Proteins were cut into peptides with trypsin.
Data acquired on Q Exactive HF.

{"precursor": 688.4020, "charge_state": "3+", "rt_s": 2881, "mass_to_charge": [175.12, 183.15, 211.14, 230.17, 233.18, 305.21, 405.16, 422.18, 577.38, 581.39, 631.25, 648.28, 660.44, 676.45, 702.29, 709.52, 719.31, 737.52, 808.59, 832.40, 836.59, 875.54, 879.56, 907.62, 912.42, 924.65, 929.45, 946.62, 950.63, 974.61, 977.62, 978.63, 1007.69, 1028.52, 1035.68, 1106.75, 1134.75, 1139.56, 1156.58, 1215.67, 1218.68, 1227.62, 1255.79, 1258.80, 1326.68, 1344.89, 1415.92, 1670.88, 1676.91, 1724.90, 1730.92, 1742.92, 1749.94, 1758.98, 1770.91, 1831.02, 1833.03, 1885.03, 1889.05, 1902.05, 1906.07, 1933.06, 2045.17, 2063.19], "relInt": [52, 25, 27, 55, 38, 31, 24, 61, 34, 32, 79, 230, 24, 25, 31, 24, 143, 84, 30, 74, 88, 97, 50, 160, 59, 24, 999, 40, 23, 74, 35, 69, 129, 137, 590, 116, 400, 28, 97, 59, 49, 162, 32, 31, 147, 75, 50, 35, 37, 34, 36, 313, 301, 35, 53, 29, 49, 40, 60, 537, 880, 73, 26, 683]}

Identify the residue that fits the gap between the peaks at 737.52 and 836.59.
Gap: 99.07 | Match: valine (V) | Residue mass: 99.07

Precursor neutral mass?
Neutral mass: 2062.184 Da; formula: (m/z − 1.00728) × 3.

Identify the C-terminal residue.
Arginine, written R.

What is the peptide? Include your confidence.
(tmtpro)-K(tmtpro)VAQVPLAPEC(cam)SR, probability 0.99

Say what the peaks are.
175.12 is y1 +R, 422.18 is y3 +C(cam)S, 648.28 is y5 +PE, 719.31 is y6 +A, 832.40 is y7 +L, 929.45 is y8 +P, 1028.52 is y9 +V, 1156.58 is y10 +Q, 1227.62 is y11 +A, 1326.68 is y12 +V, 737.52 is b1 +(tmtpro)-K(tmtpro), 836.59 is b2 +V, 907.62 is b3 +A, 1035.68 is b4 +Q, 1134.75 is b5 +V, 1344.89 is b7 +PL, 1415.92 is b8 +A, 405.16 is y3-17, 631.25 is y5-17, 702.29 is y6-17, 912.42 is y8-17, 1139.56 is y10-17, 709.52 is a1, 808.59 is a2, 1007.69 is a4, 1106.75 is a5, 2063.19 is precursor, 183.15 is internal PL-28, 211.14 is internal PL, 305.21 is tag ion

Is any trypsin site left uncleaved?
Missed cleavage count: 1; located after K1.